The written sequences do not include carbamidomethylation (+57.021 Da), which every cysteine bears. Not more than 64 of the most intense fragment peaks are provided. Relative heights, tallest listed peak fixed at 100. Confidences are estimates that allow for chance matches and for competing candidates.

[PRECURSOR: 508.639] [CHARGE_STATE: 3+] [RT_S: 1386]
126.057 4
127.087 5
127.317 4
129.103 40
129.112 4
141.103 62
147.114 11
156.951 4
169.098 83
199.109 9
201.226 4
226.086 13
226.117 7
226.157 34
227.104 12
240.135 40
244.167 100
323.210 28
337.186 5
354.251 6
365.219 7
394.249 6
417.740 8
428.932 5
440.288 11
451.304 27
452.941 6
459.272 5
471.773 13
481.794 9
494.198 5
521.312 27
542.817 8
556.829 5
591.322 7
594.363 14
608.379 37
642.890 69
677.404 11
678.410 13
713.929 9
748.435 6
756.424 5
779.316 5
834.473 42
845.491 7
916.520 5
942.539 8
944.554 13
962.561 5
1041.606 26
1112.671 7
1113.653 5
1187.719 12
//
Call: PAAPPKKPEPAPVPK
P(correct): 0.99
Modified residues: none | Calculated mass: 1522.8871 Da | Matched intensity: 80% | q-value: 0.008 | Taxon: Pogona vitticeps | Neutral mass: 1522.895 Da | Termini: one end was not made by the enzyme | Stretches of unproven order: P5-K6, P10-A11, P12-V13
Annotated peaks: 129.103 -> y(1)-H2O, 141.103 -> a(2), 147.114 -> y(1), 169.098 -> b(2), 199.109 -> internal-PE-CO, 226.157 -> y(2)-H2O, 227.104 -> internal-PE, 240.135 -> b(3), 244.167 -> y(2), 323.210 -> internal-PPK, 337.186 -> b(4), 354.251 -> internal-PKK, 365.219 -> internal-PAPV, 394.249 -> b(8) 2+, 417.740 -> y(8) 2+, 428.932 -> y(12) 3+, 440.288 -> y(4), 451.304 -> internal-PPKK, 481.794 -> y(9) 2+, 542.817 -> b(11) 2+, 594.363 -> y(11) 2+, 608.379 -> y(6), 642.890 -> y(12) 2+, 677.404 -> internal-PPKKPE, 678.410 -> y(13) 2+, 713.929 -> y(14) 2+, 834.473 -> y(8), 916.520 -> b(9), 944.554 -> y(9)-H2O, 962.561 -> y(9), 1187.719 -> y(11)

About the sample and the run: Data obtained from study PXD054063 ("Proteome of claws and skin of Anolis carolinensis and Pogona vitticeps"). The study covers Anolis carolinensis and Pogona vitticeps. The proteins underwent trypsin digestion. Acquisition: HCD on Orbitrap Exploris 480.